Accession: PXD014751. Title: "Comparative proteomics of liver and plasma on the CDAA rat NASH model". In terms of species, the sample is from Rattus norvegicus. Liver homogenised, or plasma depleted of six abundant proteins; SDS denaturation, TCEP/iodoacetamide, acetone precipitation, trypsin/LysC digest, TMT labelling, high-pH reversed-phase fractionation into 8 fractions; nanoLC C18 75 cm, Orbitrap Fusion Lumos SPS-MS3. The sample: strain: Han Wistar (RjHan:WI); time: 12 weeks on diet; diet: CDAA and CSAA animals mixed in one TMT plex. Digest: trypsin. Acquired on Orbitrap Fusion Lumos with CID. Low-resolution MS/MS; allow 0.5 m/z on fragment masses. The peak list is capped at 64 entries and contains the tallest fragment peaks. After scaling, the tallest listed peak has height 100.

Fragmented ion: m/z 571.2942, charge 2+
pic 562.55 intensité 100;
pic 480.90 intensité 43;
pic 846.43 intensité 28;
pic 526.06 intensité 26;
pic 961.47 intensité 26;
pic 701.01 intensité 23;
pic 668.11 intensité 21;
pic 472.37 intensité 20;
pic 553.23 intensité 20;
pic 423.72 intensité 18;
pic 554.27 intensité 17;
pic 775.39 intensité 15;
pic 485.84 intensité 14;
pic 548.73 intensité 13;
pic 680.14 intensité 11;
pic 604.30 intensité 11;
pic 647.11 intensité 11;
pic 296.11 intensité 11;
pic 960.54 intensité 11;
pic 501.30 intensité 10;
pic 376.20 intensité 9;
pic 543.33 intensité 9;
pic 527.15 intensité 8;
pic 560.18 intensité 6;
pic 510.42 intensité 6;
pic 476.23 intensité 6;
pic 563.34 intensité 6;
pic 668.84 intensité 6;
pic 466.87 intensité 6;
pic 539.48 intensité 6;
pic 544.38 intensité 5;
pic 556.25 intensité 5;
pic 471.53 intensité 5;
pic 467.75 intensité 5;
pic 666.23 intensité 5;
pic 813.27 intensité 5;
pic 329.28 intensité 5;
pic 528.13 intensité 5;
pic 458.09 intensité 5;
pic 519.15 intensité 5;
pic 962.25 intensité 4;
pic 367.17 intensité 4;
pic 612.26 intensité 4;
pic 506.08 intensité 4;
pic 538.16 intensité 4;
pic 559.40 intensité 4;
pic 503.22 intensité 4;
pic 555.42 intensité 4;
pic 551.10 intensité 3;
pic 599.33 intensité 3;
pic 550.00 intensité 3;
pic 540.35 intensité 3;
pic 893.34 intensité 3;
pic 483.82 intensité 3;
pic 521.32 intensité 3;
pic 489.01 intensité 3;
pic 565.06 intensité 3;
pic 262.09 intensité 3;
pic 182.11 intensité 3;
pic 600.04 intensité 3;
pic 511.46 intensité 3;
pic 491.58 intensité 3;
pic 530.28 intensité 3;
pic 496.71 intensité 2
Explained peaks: y1 +Y = 182.11; y2 +N = 296.11; y3 +A = 367.17; y5 +GN = 538.16; y6 +Q = 666.23; y7 +F = 813.27; b1 +(tmt)-V = 329.28; b2 +F = 476.23; b3 +Q = 604.30; b5 +GN = 775.39; b6 +A = 846.43; b7 +N = 960.54; prec-H2O++ = 562.55
Best candidate: (tmt)-VFQGNANY
Conf.: almost certain, 99%
PTMs: a TMT 6/10/11-plex tag on the N-terminus
Elemental formula: C49[13C]4H77N12[15N]O15
Monoisotopic mass: 1140.5767 Da
Cleavages seen: 6 of 7
From protein: Phosphoglucomutase-1 (Pgm1, P38652)
Position in protein: 28-35
Protein's organism: Rattus norvegicus
Precursor neutral mass: 1140.574 Da
Residues whose order the peaks leave open: G4-N5